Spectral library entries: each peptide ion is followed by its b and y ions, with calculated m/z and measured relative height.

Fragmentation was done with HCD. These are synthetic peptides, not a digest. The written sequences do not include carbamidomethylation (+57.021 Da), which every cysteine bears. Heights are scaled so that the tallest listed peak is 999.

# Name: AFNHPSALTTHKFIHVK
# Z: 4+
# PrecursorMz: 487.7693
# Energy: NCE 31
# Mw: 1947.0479
147.113, 195 <y1> | 219.113, 50 <b2> |
383.240, 45 <y3> | 454.777, 134 <y7^2> |
493.621, 120 <y13^3> | 539.307, 56 <y14^3> |
555.825, 51 <y9^2> | 577.321, 366 <y15^3> |
612.367, 39 <y10^2> | 626.344, 333 <y16^3> |
643.393, 128 <y5> | 647.885, 49 <y11^2> |
691.401, 158 <y12^2> | 739.928, 999 <y13^2> |
771.488, 134 <y6>
END

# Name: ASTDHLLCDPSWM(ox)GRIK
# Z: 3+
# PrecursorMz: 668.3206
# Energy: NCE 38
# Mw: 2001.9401
147.113, 341 <y1> | 159.076, 169 <b2> |
260.197, 90 <y2> | 403.721, 95 <y6^2> |
416.298, 64 <y3> | 447.237, 117 <y7^2> |
473.319, 684 <y4> | 495.763, 312 <y8^2> |
512.210, 669 <b5> | 620.355, 538 <y5> |
625.294, 999 <b6> | 633.292, 48 <y10^2> |
738.378, 577 <b7> | 806.434, 425 <y6> |
893.466, 320 <y7> | 898.409, 207 <b8> |
990.519, 321 <y8> | 1013.436, 708 <b9> |
1105.546, 46 <y9> | 1197.521, 62 <b11>
END

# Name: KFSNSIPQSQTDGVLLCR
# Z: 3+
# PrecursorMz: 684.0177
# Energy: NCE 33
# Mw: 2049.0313
175.119, 169 <y1> | 276.171, 50 <b2> |
335.150, 235 <y2> | 339.184, 12 <b6^2> |
363.203, 21 <b3> | 448.234, 402 <y3> |
451.740, 12 <b8^2> | 477.246, 24 <b4> |
561.318, 790 <y4> | 564.278, 150 <b5> |
609.809, 12 <b11^2> | 677.362, 999 <b6> |
687.346, 272 <y12^2> | 717.408, 841 <y6> |
774.414, 48 <b7> | 832.435, 661 <y7> |
902.473, 137 <b8> | 933.482, 778 <y8> |
961.475, 17 <y17^2> | 989.505, 54 <b9> |
1061.541, 123 <y9> | 1117.564, 23 <b10> |
1148.573, 360 <y10>
END

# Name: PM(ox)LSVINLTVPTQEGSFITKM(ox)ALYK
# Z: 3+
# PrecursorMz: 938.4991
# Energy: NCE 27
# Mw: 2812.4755
147.113, 98 <y1> | 245.095, 532 <b2> |
310.176, 170 <y2> | 358.180, 310 <b3> |
423.260, 56 <y3> | 445.212, 172 <b4> |
494.297, 34 <y4> | 544.280, 265 <b5> |
609.334, 31 <y10^2> | 637.844, 68 <y11^2> |
657.364, 195 <b6> | 702.366, 46 <y12^2> |
766.395, 67 <y13^2> | 769.428, 41 <y6> |
771.407, 176 <b7> | 865.445, 999 <y15^2> |
870.475, 114 <y7> | 884.491, 157 <b8> |
914.979, 251 <y16^2> | 965.503, 341 <y17^2> |
983.559, 80 <y8> | 985.539, 114 <b9> |
1022.045, 96 <y18^2> | 1079.067, 371 <y19^2> |
1084.607, 160 <b10> | 1130.628, 43 <y9> |
1135.609, 291 <y20^2> | 1185.143, 118 <y21^2> |
1228.659, 164 <y22^2> | 1274.681, 101 <y11> |
1285.201, 174 <y23^2> | 1403.724, 71 <y12> |
1729.883, 292 <y15>
END

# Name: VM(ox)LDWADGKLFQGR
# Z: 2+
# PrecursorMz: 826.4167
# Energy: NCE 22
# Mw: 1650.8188
175.119, 89 <y1> | 232.140, 201 <y2> |
247.111, 499 <b2> | 360.195, 426 <b3> |
360.199, 426 <y3> | 475.222, 612 <b4> |
507.267, 349 <y4> | 589.309, 213 <y10^2> |
620.352, 448 <y5> | 646.821, 105 <b11^2> |
646.823, 105 <y11^2> | 661.301, 209 <b5> |
703.365, 652 <y12^2> | 732.339, 248 <b6> |
776.882, 377 <y13^2> | 805.468, 999 <y7> |
847.365, 611 <b7> | 920.495, 452 <y8> |
991.532, 516 <y9> | 1145.566, 141 <b10> |
1177.611, 633 <y10> | 1292.634, 398 <b11> |
1292.638, 398 <y11> | 1405.722, 428 <y12> |
1420.693, 105 <b12>
END

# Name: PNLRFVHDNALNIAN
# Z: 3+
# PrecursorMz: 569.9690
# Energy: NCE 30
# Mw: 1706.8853
133.061, 357 <y1> | 204.098, 81 <y2> |
212.103, 5 <b2> | 317.182, 3 <y3> |
325.187, 4 <b3> | 432.746, 6 <b7^2> |
481.288, 7 <b4> | 490.259, 18 <b8^2> |
547.281, 85 <b9^2> | 582.799, 293 <b10^2> |
628.357, 5 <b5> | 639.341, 232 <b11^2> |
696.363, 999 <b12^2> | 727.425, 33 <b6> |
752.905, 234 <b13^2> | 788.423, 75 <b14^2> |
864.484, 24 <b7> | 979.511, 15 <b8> |
1093.554, 5 <b9> | 1164.591, 7 <b10> |
1277.675, 5 <b11> | 1391.718, 3 <b12>
END

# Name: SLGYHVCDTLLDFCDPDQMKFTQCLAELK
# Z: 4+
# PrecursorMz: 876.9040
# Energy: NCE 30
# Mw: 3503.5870
147.113, 222 <y1> | 201.123, 308 <b2> |
258.145, 58 <b3> | 260.197, 226 <y2> |
389.239, 55 <y3> | 460.277, 67 <y4> |
517.224, 143 <b9^2> | 558.267, 107 <b5> |
573.766, 113 <b10^2> | 661.971, 69 <y16^3> |
733.391, 118 <y6> | 854.923, 999 <y14^2> |
861.450, 90 <y7> | 912.437, 240 <y15^2> |
932.393, 87 <b8> | 962.498, 137 <y8> |
992.452, 369 <y16^2> | 1033.441, 330 <b9> |
1065.986, 202 <y17^2> | 1109.566, 194 <y9> |
1123.500, 521 <y18^2> | 1146.525, 369 <b10> |
1180.042, 155 <y19^2> | 1259.609, 152 <b11> |
1374.636, 160 <b12>
END

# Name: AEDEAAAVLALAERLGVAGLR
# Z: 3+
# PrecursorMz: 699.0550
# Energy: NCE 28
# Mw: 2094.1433
175.119, 11 <y1> | 201.087, 445 <b2> |
316.114, 369 <b3> | 345.224, 5 <y3> |
416.262, 10 <y4> | 421.272, 21 <y8^2> |
445.157, 135 <b4> | 485.793, 22 <y9^2> |
515.330, 6 <y5> | 516.194, 120 <b5> |
521.312, 74 <y10^2> | 572.352, 26 <y6> |
577.854, 89 <y11^2> | 587.231, 94 <b6> |
613.372, 222 <y12^2> | 658.268, 66 <b7> |
669.914, 444 <y13^2> | 685.436, 8 <y7> |
705.865, 4 <b14^2> | 719.449, 496 <y14^2> |
754.967, 798 <y15^2> | 757.336, 44 <b8> |
790.486, 994 <y16^2> | 826.004, 684 <y17^2> |
841.537, 6 <y8> | 870.420, 16 <b9> |
890.526, 246 <y18^2> | 941.457, 11 <b10> |
948.039, 999 <y19^2> | 1012.560, 24 <y20^2> |
1054.542, 4 <b11>
END

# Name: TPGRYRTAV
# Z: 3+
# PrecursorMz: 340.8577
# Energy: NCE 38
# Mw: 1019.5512
118.086, 413 <y1> | 189.123, 190 <y2> |
199.108, 19 <b2> | 288.150, 25 <b5^2> |
290.171, 20 <y3> | 366.201, 220 <b6^2> |
383.222, 38 <y6^2> | 411.733, 999 <y7^2> |
412.230, 371 <b4> | 416.725, 40 <b7^2> |
446.272, 155 <y4> | 452.243, 62 <b8^2> |
460.259, 713 <y8^2> | 609.336, 475 <y5> |
731.395, 31 <b6>
END

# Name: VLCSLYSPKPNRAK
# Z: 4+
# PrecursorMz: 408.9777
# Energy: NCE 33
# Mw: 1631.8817
147.113, 47 <y1> | 213.160, 120 <b2> |
218.150, 14 <y2> | 270.836, 11 <y7^3> |
293.177, 73 <y5^2> | 299.847, 9 <y8^3> |
357.224, 93 <y6^2> | 373.190, 45 <b3> |
374.251, 26 <y3> | 405.751, 300 <y7^2> |
449.267, 400 <y8^2> | 460.222, 31 <b4> |
474.250, 21 <y12^3> | 488.294, 34 <y4> |
530.799, 260 <y9^2> | 573.305, 10 <b10^2> |
573.307, 10 <b5> | 585.347, 999 <y5> |
587.341, 171 <y10^2> | 630.857, 234 <y11^2> |
710.872, 99 <y12^2> | 713.442, 76 <y6> |
810.494, 263 <y7> | 897.526, 105 <y8> |
1060.590, 45 <y9> | 1173.674, 6 <y10>
END

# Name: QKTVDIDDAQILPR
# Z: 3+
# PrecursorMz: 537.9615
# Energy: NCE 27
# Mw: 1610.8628
175.119, 89 <y1> | 193.132, 9 <y3^2> |
249.674, 36 <y4^2> | 257.161, 14 <b2> |
272.172, 474 <y2> | 286.656, 16 <b5^2> |
313.703, 74 <y5^2> | 343.198, 18 <b6^2> |
349.221, 38 <y6^2> | 358.208, 15 <b3> |
385.256, 736 <y3> | 400.711, 45 <b7^2> |
406.735, 8 <y7^2> | 457.277, 25 <b4> |
458.225, 242 <b8^2> | 464.248, 5 <y8^2> |
493.743, 129 <b9^2> | 498.340, 999 <y4> |
557.772, 130 <b10^2> | 572.304, 88 <b5> |
614.314, 27 <b11^2> | 626.398, 479 <y5> |
670.856, 5 <b12^2> | 685.388, 46 <b6> |
697.436, 105 <y6> | 742.409, 9 <y13^2> |
800.415, 50 <b7> | 812.462, 91 <y7> |
915.442, 76 <b8> | 927.489, 64 <y8> |
986.479, 67 <b9> | 1114.537, 80 <b10> |
1155.600, 3 <y10> | 1227.622, 12 <b11>
END

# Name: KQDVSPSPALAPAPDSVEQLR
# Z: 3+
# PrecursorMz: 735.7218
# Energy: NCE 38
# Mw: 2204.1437
175.119, 226 <y1> | 257.161, 40 <b2> |
288.203, 50 <y2> | 372.188, 65 <b3> |
416.262, 137 <y3> | 420.217, 66 <b8^2> |
455.735, 61 <b9^2> | 471.256, 127 <b4> |
472.246, 390 <y8^2> | 507.764, 30 <y9^2> |
545.304, 150 <y4> | 556.291, 47 <y10^2> |
558.288, 119 <b5> | 644.373, 69 <y5> |
655.341, 27 <b6> | 731.405, 611 <y6> |
732.396, 181 <y14^2> | 742.373, 267 <b7> |
839.426, 42 <b8> | 846.432, 285 <y7> |
910.463, 571 <b9> | 943.484, 747 <y8> |
1014.521, 151 <y9> | 1023.547, 69 <b10> |
1094.584, 151 <b11> | 1111.574, 999 <y10> |
1182.611, 94 <y11>
END

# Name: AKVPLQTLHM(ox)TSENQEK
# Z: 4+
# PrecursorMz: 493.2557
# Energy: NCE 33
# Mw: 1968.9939
147.113, 424 <y1> | 198.634, 51 <b4^2> |
200.139, 533 <b2> | 276.155, 161 <y2> |
299.208, 589 <b3> | 319.205, 47 <b6^2> |
396.261, 999 <b4> | 404.214, 74 <y3> |
509.345, 364 <b5> | 518.257, 431 <y4> |
557.938, 74 <y14^3> | 560.240, 689 <y9^2> |
616.782, 199 <y10^2> | 637.403, 52 <b6> |
647.299, 313 <y5> | 662.358, 78 <b12^2> |
667.306, 527 <y11^2> | 731.336, 218 <y12^2> |
734.332, 225 <y6> | 787.878, 51 <y13^2> |
835.379, 350 <y7> | 836.404, 166 <y14^2> |
982.415, 232 <y8> | 1119.474, 97 <y9>
END

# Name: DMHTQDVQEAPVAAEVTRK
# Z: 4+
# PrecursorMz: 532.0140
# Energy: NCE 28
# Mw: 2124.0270
147.113, 117 <y1> | 252.169, 14 <y4^2> |
324.194, 140 <y9^3> | 347.873, 22 <y10^3> |
364.637, 218 <b6^2> | 384.134, 88 <b3> |
387.727, 70 <y7^2> | 404.262, 63 <y3> |
414.171, 72 <b7^2> | 433.574, 19 <y12^3> |
437.261, 60 <y8^2> | 478.201, 28 <b8^2> |
485.181, 61 <b4> | 485.788, 999 <y9^2> |
503.330, 72 <y4> | 521.306, 377 <y10^2> |
542.722, 74 <b9^2> | 585.828, 529 <y11^2> |
613.240, 132 <b5> | 632.373, 157 <y5> |
649.857, 548 <y12^2> | 703.410, 165 <y6> |
728.267, 930 <b6> | 774.447, 346 <y7> |
827.335, 281 <b7> | 873.515, 63 <y8> |
955.394, 83 <b8> | 970.568, 199 <y9> |
1041.605, 54 <y10>
END